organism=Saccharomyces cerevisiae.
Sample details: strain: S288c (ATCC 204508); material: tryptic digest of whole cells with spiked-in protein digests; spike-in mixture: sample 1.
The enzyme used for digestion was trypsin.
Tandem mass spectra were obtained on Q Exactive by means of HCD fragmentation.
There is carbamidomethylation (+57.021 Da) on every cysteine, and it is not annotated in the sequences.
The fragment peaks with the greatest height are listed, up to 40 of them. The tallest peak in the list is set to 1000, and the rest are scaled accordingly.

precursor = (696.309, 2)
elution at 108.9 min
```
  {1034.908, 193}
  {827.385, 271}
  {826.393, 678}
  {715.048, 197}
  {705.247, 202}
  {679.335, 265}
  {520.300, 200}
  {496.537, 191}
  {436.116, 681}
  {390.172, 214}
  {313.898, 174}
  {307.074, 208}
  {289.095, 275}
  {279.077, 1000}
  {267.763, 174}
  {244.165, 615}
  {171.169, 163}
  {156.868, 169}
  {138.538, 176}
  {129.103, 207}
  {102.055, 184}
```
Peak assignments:
ion	m/z
y7	826.39
y2	244.17
internal CGA	289.10
y6	679.34
y1-H2O	129.10
Imm-E	102.06
Putative IDs:
1. CYELFCGAFPK (0.90)
Modified residues: only the fixed ones
Calculated monoisotopic mass: 1390.6050 Da
Bonds covered: 3 of 10
Source protein: Histone-lysine N-methyltransferase SET5 (SET5, P38890)
Precursor neutral mass: 1390.603 Da